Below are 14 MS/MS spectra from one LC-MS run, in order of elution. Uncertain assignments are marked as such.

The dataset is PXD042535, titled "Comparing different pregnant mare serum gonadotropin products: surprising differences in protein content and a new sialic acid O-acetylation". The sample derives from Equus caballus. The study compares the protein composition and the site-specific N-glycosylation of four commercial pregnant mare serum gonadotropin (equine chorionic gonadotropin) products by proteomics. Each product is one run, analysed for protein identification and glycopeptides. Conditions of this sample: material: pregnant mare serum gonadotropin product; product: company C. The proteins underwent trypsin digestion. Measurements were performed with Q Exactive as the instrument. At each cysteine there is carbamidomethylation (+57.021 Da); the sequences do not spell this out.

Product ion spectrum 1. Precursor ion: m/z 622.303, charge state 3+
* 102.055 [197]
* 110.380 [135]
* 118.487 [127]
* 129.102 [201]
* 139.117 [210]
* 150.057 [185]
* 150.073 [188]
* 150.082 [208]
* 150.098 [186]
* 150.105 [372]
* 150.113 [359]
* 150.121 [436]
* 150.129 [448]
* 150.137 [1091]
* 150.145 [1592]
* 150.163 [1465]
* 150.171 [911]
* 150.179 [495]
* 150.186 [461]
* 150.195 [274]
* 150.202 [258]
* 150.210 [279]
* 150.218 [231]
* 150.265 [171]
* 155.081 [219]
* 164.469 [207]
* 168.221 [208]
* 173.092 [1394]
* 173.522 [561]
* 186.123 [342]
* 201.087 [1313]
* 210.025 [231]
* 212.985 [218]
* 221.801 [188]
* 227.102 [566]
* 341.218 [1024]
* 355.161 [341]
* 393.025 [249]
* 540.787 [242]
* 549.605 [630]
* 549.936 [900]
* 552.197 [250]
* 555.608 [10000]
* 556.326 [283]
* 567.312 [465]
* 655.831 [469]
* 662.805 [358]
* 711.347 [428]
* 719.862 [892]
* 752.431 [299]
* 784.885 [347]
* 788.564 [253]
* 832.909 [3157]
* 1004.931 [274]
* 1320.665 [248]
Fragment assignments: 341.218 (y(3)), 567.312 (y(5)), 752.431 (y(7)), 540.787 (y(11)^2+), 655.831 (y(13)^2+), 719.862 (y(14)^2+), 832.909 (y(16)^2+), 555.608 (y(16)^3+), 201.087 (b(2)), 129.102 (y(1)-H2O), 711.347 (y(14)-NH3^2+), 173.092 (a(2)), 355.161 (int(PEQ)), 102.055 (imm(E))
Putative peptide: AEPEQTEGAAEGKPEPPK [0.90]
Theoretical neutral mass: 1863.8850 Da | Organism: Equus caballus | Stretches of unproven order: A1-E2, P3-E4, T6-E7, G8-E11, G12-K13, P14-E15, P16-K18

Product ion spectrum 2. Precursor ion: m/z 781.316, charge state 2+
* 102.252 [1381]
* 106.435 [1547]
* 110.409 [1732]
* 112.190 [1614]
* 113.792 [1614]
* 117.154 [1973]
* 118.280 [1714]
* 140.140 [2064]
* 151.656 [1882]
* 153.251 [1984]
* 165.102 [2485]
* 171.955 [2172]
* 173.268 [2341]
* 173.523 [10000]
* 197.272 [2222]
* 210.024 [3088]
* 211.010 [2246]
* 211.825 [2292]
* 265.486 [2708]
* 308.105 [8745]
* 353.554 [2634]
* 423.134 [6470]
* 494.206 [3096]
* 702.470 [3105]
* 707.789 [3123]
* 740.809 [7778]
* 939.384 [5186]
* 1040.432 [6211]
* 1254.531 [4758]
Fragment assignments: 939.384 (y(8)), 1040.432 (y(9)), 1254.531 (y(11)), 707.789 (y(12)^2+), 308.105 (b(2)), 423.134 (b(3))
Putative peptide: FCDVTSSTCDNQK [0.90]
Theoretical neutral mass: 1560.6185 Da | Organism: Equus caballus | Stretches of unproven order: S6-K13

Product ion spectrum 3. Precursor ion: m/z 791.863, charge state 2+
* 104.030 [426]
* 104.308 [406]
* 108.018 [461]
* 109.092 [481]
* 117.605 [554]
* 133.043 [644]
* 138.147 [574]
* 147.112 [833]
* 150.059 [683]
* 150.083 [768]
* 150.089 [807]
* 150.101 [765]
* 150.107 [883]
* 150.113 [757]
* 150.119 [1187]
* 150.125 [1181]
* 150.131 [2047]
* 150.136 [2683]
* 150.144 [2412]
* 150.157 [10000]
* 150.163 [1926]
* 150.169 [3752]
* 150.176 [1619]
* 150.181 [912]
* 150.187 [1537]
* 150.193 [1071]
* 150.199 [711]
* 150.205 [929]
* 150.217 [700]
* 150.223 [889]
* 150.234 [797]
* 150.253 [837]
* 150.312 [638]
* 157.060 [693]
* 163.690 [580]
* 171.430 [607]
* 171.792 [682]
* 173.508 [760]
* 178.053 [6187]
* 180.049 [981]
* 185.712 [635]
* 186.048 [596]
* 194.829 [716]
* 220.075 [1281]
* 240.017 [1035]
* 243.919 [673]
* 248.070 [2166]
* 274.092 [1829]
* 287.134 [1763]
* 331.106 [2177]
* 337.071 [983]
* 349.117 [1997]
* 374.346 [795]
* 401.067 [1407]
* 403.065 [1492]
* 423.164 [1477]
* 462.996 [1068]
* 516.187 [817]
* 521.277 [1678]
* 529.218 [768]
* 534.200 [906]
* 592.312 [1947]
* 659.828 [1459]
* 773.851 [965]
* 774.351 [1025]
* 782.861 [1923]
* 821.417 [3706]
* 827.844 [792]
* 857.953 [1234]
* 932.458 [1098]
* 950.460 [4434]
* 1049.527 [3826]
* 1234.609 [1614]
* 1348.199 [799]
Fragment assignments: 147.112 (y(1)), 521.277 (y(4)), 592.312 (y(5)), 821.417 (y(7)), 950.460 (y(8)), 1049.527 (y(9)), 1234.609 (y(11)), 248.070 (b(2)), 349.117 (b(3)), 534.200 (b(5)), 932.458 (y(8)-H2O), 331.106 (b(3)-H2O), 516.187 (b(5)-H2O), 133.043 (a(1)), 220.075 (a(2)), 782.861 (parent-H2O^2+), 287.134 (int(TGQ))
Putative peptide: CSTGQVETQACTLK [0.99]
Theoretical neutral mass: 1581.7127 Da | Organism: Equus caballus | Stretches of unproven order: C1-S2, G4-Q5, T8-Q9, C11-L13

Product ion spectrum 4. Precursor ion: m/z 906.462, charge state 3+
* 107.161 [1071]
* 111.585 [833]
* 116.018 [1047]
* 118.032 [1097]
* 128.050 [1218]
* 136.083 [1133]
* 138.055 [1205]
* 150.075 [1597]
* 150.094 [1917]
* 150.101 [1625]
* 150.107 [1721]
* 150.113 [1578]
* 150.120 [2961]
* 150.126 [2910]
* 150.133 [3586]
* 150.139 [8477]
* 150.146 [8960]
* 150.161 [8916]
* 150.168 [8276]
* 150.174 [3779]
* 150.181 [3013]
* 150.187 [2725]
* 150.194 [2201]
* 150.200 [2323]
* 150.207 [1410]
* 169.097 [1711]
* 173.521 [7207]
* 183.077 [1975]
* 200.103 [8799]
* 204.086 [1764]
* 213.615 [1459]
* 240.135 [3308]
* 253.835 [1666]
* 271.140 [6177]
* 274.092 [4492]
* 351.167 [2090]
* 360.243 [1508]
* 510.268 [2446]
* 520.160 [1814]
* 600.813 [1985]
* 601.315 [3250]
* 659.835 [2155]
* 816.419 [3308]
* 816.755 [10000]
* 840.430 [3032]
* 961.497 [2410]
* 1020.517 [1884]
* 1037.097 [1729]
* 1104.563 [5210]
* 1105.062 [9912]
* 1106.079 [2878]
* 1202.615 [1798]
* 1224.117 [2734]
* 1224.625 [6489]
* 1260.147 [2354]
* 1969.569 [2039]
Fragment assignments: 961.497 (y(9)), 600.813 (y(12)^2+), 1020.517 (y(20)^2+), 1104.563 (y(22)^2+), 1224.117 (y(25)^2+), 816.419 (y(25)^3+), 200.103 (b(2)), 271.140 (b(3)), 510.268 (b(6)), 840.430 (y(17)-NH3^2+), 183.077 (b(2)-NH3), 351.167 (b(4)-NH3), 240.135 (int(APA)), 1105.062 (y(22)^2+ isotope), 1224.625 (y(25)^2+ isotope)
Putative peptide: AQAPAAPADEVKPAEAPAANSDQTVAVK [0.60]

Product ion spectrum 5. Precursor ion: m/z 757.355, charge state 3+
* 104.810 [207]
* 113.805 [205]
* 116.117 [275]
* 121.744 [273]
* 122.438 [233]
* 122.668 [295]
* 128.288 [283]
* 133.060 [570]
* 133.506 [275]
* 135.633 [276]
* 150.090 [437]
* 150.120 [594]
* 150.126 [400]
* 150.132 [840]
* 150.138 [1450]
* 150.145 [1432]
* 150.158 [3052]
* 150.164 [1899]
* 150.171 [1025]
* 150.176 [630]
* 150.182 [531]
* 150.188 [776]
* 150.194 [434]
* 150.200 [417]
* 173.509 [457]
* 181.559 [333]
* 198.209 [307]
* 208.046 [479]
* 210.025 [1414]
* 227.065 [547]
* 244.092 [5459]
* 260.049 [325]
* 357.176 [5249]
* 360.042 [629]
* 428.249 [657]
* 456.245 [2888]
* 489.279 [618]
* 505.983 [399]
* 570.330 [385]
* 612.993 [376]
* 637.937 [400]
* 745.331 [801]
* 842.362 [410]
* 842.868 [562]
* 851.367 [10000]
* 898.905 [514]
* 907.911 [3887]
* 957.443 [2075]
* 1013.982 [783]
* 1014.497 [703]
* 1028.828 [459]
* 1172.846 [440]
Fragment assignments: 489.279 (y(4)), 745.331 (y(13)^2+), 851.367 (y(15)^2+), 907.911 (y(16)^2+), 957.443 (y(17)^2+), 1013.982 (y(18)^2+), 244.092 (b(2)), 357.176 (b(3)), 456.245 (b(4)), 842.362 (y(15)-H2O^2+), 898.905 (y(16)-H2O^2+), 227.065 (b(2)-NH3), 428.249 (a(4)), 842.868 (y(15)-H2O^2+ isotope)
Putative peptide: DQLVIPDGQEEQQDADKEGR [0.90]
Theoretical neutral mass: 2269.0458 Da | Organism: Equus caballus | Stretches of unproven order: D1-Q2, P6-D7, G8-D16, K17-R20

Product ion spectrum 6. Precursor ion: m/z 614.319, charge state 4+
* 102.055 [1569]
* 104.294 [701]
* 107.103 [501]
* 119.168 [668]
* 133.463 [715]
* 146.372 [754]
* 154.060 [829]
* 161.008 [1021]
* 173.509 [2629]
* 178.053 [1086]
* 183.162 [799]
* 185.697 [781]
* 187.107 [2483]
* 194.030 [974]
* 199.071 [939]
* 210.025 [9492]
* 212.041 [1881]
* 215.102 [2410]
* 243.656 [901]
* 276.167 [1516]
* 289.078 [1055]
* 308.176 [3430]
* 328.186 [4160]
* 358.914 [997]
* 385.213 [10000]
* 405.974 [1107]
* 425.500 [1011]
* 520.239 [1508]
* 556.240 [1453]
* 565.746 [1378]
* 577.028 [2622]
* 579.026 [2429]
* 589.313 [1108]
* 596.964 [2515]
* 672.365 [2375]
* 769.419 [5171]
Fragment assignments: 276.167 (y(2)), 308.176 (y(5)^2+), 672.365 (y(6)), 769.419 (y(7)), 385.213 (y(7)^2+), 215.102 (b(2)), 328.186 (b(3)), 187.107 (a(2)), 102.055 (imm(E))
Putative peptide: DVLLPHKPAPEGSQSEPGPLETR [0.90]
Theoretical neutral mass: 2453.2551 Da | Organism: Equus caballus | Stretches of unproven order: D1-V2, L4-E16, P19-E21, T22-R23

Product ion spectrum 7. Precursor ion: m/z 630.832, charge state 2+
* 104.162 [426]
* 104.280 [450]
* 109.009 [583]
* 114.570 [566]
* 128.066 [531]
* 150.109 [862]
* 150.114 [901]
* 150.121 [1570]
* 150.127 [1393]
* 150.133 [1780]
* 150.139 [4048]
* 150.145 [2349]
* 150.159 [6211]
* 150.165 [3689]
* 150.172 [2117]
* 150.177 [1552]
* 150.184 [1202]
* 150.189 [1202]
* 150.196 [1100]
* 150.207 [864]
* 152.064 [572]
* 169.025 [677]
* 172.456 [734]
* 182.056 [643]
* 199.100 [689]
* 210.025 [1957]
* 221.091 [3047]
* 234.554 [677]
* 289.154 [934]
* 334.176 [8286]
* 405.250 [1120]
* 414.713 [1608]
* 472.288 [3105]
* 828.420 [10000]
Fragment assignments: 472.288 (y(4)), 828.420 (y(8)), 414.713 (y(8)^2+), 221.091 (b(2)), 334.176 (b(3))
Putative peptide: GYLVPSGDPSLR [0.90]
Theoretical neutral mass: 1259.6510 Da | Organism: Equus caballus | Stretches of unproven order: G1-Y2, P5-D8, P9-R12

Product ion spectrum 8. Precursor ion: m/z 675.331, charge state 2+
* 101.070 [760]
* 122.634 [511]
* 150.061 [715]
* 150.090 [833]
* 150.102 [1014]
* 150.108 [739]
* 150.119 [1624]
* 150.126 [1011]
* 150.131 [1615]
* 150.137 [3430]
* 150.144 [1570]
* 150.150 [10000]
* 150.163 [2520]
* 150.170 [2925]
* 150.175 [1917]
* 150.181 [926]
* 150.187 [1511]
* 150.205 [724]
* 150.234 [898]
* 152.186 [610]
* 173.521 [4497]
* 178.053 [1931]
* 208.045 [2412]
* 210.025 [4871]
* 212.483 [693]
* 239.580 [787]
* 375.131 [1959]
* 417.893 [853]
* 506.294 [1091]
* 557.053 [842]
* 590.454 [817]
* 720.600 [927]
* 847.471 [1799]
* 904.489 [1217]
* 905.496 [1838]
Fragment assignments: 506.294 (y(4)), 847.471 (y(7)), 904.489 (y(8)), 375.131 (b(3)), 101.070 (imm(Q))
Putative peptide: MDQAGPPFPVYK [0.90]
Theoretical neutral mass: 1348.6486 Da | Organism: Equus caballus | Stretches of unproven order: M1-Q3, P6-F8, P9-K12

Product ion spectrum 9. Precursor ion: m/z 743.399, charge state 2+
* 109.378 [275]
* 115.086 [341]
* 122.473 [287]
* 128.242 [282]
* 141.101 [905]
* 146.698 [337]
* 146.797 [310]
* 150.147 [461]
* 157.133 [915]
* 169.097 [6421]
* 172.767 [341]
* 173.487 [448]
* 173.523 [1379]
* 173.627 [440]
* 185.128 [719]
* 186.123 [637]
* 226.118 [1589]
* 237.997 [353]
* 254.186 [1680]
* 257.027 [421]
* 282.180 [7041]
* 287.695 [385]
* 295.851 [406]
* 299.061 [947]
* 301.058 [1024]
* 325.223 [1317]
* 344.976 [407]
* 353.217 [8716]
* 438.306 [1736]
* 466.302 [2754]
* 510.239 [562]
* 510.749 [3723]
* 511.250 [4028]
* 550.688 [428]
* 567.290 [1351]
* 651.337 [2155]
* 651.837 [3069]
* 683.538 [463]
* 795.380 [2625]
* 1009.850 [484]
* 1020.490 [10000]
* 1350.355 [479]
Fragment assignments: 795.380 (y(6)), 1020.490 (y(8)), 510.749 (y(8)^2+), 567.290 (y(9)^2+), 651.337 (y(11)^2+), 185.128 (b(2)), 282.180 (b(3)), 353.217 (b(4)), 466.302 (b(5)), 157.133 (a(2)), 254.186 (a(3)), 325.223 (a(4)), 438.306 (a(5)), 141.101 (int(PA-CO)), 169.097 (int(PA)), 226.118 (int(PQ)), 511.250 (y(8)^2+ isotope), 651.837 (y(11)^2+ isotope)
Putative peptide: ALPAIPQPVCTYR [0.90]
Theoretical neutral mass: 1484.7810 Da | Stretches of unproven order: A1-L2, P6-Q7, P8-R13

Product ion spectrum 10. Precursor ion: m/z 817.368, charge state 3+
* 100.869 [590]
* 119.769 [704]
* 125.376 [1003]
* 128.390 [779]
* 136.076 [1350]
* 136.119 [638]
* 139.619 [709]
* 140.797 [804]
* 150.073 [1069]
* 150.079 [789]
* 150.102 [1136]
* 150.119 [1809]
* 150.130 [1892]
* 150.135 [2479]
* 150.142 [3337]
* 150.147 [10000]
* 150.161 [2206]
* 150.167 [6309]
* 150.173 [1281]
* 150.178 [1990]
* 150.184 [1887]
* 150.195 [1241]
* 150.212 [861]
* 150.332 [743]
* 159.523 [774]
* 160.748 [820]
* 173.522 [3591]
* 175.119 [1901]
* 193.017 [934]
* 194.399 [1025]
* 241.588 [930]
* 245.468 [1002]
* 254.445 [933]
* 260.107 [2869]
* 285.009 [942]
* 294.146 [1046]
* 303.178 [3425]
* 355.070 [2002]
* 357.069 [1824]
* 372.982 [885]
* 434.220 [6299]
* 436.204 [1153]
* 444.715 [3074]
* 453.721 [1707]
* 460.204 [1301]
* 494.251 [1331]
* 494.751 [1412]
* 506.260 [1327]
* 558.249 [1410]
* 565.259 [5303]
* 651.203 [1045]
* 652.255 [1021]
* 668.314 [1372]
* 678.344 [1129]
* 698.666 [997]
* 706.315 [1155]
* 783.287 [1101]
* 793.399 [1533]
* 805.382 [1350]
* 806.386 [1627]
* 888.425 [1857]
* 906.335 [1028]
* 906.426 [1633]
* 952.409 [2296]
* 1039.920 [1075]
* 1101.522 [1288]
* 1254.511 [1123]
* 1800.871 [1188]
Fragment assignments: 175.119 (y(1)), 303.178 (y(2)), 434.220 (y(3)), 565.259 (y(4)), 678.344 (y(5)), 952.409 (y(7)), 558.249 (y(8)^2+), 706.315 (b(6)), 805.382 (b(7)), 906.426 (b(8)), 453.721 (b(8)^2+), 668.314 (b(13)^2+), 888.425 (b(8)-H2O), 444.715 (b(8)-H2O^2+), 494.251 (b(9)-H2O^2+), 136.076 (imm(Y)), 494.751 (b(9)-H2O^2+ isotope)
Putative peptide: QHVDPEVTVGSDAYCNLMMQR [0.99]
Theoretical neutral mass: 2449.0825 Da | Organism: Equus caballus | Stretches of unproven order: Q1-E6, V9-A13, C15-N16

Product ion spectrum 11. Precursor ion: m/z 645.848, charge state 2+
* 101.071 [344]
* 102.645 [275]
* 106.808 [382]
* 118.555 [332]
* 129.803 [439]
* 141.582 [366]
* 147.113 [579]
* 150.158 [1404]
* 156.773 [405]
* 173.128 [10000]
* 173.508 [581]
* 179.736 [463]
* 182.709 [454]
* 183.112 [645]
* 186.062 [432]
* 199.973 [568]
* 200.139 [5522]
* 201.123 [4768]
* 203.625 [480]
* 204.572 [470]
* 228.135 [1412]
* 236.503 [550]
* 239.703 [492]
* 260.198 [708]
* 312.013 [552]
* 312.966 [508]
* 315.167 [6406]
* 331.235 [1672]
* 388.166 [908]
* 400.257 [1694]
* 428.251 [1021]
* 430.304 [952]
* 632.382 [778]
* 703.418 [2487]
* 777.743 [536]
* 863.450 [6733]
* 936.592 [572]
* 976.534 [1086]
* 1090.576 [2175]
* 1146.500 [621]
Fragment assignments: 147.113 (y(1)), 260.198 (y(2)), 331.235 (y(3)), 430.304 (y(4)), 632.382 (y(6)), 703.418 (y(7)), 863.450 (y(8)), 976.534 (y(9)), 1090.576 (y(10)), 201.123 (b(2)), 315.167 (b(3)), 428.251 (b(4)), 183.112 (b(2)-H2O), 173.128 (a(2)), 400.257 (a(4)), 200.139 (int(NI-CO)), 228.135 (int(NI)), 388.166 (int(NIC))
Putative peptide: TVNICAAMVALK [0.99]
Theoretical neutral mass: 1289.6836 Da | Organism: Equus caballus | Stretches of unproven order: T1-V2, A7-M8

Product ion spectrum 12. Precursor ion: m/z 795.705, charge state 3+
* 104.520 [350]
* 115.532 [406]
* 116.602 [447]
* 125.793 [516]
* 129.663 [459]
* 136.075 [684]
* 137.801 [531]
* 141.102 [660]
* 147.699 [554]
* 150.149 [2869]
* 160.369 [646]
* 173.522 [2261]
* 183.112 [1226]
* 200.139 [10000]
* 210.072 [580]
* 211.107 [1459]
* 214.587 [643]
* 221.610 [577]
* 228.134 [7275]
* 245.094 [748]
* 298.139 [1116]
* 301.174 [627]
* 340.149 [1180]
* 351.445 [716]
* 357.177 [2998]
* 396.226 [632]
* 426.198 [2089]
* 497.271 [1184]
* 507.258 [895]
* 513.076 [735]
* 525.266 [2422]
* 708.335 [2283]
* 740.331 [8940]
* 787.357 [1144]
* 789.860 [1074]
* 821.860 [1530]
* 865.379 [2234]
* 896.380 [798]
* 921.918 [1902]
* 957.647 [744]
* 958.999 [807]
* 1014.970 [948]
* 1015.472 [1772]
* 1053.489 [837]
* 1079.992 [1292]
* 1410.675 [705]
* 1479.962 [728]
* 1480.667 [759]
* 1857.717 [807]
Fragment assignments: 507.258 (y(4)), 740.331 (y(12)^2+), 821.860 (y(13)^2+), 865.379 (y(14)^2+), 921.918 (y(15)^2+), 1014.970 (y(17)^2+), 228.134 (b(2)), 357.177 (b(3)), 708.335 (y(12)-CH4SO^2+), 789.860 (y(13)-CH4SO^2+), 211.107 (b(2)-NH3), 340.149 (b(3)-NH3), 426.198 (b(4)-H2O), 525.266 (b(5)-H2O), 200.139 (a(2)), 245.094 (int(PM(ox))), 136.075 (imm(Y)), 1015.472 (y(17)^2+ isotope)
Putative peptide: NLESVLSYPM(ox)NFACVHQTMK [0.85]
Theoretical neutral mass: 2384.0963 Da | Organism: Equus caballus | Stretches of unproven order: N1-L2, S4-V5, P9-H16, Q17-K20

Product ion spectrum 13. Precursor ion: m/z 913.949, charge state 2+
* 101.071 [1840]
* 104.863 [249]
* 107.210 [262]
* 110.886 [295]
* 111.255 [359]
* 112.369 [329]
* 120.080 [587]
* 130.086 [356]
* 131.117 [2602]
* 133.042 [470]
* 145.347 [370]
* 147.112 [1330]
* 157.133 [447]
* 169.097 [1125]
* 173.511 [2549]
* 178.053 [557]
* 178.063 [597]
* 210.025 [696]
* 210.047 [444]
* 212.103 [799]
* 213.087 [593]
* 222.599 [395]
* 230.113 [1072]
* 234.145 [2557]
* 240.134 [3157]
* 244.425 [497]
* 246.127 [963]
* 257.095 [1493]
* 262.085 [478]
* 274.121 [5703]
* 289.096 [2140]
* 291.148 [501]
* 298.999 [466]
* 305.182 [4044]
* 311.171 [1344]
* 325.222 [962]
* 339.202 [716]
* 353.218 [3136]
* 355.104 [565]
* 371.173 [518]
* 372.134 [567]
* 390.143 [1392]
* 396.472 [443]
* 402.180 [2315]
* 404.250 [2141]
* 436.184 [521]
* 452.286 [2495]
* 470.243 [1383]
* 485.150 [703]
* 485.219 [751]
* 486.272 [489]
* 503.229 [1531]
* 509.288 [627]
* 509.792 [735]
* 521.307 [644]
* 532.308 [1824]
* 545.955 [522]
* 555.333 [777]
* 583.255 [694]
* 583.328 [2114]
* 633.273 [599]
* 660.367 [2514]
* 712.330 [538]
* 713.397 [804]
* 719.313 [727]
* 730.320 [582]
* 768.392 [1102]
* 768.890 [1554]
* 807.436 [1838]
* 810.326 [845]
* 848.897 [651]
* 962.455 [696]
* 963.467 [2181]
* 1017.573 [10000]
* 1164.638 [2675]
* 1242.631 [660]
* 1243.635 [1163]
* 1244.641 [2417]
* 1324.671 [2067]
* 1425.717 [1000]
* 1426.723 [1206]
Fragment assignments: 147.112 (y(1)), 234.145 (y(2)), 305.182 (y(3)), 404.250 (y(4)), 532.308 (y(5)), 660.367 (y(6)), 807.436 (y(7)), 1017.573 (y(9)), 509.288 (y(9)^2+), 1164.638 (y(10)), 1324.671 (y(11)), 1425.717 (y(12)), 274.121 (b(2)), 402.180 (b(3)), 503.229 (b(4)), 810.326 (b(6)), 130.086 (y(1)-NH3), 768.392 (y(13)-H2O^2+), 848.897 (y(14)-NH3^2+), 485.219 (b(4)-H2O), 246.127 (a(2)), 212.103 (int(QT-H2O)), 230.113 (int(QT)), 262.085 (int(TC)), 289.096 (int(CQ)), 372.134 (int(CQT-H2O)), 390.143 (int(CQT)), 486.272 (int(PLFQ)), 713.397 (int(PLFQQV)), 101.071 (imm(Q)), 120.080 (imm(F)), 133.042 (imm(C(cam))), 509.792 (y(9)^2+ isotope), 768.890 (y(13)-H2O^2+ isotope), 1426.723 (y(12) isotope)
Putative peptide: LCQTCFPLFQQVASK [0.99]
Theoretical neutral mass: 1825.8855 Da | Organism: Equus caballus | Stretches of unproven order: L1-C2, P7-L8

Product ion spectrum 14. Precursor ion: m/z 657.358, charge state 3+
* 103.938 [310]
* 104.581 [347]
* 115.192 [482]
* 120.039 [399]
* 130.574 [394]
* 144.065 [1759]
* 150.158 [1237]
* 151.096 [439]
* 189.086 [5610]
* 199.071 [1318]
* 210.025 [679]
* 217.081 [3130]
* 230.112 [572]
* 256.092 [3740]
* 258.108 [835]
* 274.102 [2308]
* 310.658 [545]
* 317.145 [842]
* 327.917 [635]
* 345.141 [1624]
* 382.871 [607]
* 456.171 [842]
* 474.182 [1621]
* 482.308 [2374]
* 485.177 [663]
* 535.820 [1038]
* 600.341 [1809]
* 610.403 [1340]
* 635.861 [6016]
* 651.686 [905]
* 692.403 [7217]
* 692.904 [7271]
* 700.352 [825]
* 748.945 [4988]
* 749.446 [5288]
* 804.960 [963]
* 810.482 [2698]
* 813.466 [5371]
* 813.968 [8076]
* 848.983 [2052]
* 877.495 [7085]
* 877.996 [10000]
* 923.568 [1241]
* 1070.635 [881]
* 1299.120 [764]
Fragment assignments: 482.308 (y(4)), 610.403 (y(5)), 810.482 (y(7)), 923.568 (y(8)), 1070.635 (y(9)), 535.820 (y(9)^2+), 600.341 (y(10)^2+), 635.861 (y(11)^2+), 692.403 (y(12)^2+), 748.945 (y(13)^2+), 813.466 (y(14)^2+), 848.983 (y(15)^2+), 877.495 (y(16)^2+), 217.081 (b(2)), 274.102 (b(3)), 345.141 (b(4)), 474.182 (b(5)), 700.352 (b(7)), 804.960 (y(14)-NH3^2+), 199.071 (b(2)-H2O), 256.092 (b(3)-H2O), 456.171 (b(5)-H2O), 189.086 (a(2)), 317.145 (a(4)), 651.686 (parent-NH3^3+), 230.112 (int(TGA)), 258.108 (int(GAE)), 692.904 (y(12)^2+ isotope), 749.446 (y(13)^2+ isotope), 813.968 (y(14)^2+ isotope), 877.996 (y(16)^2+ isotope)
Putative peptide: DTGAELLAEFLAEKPLPR [0.99]
Theoretical neutral mass: 1969.0520 Da | Organism: Equus caballus | Stretches of unproven order: D1-T2, A12-E13, P15-R18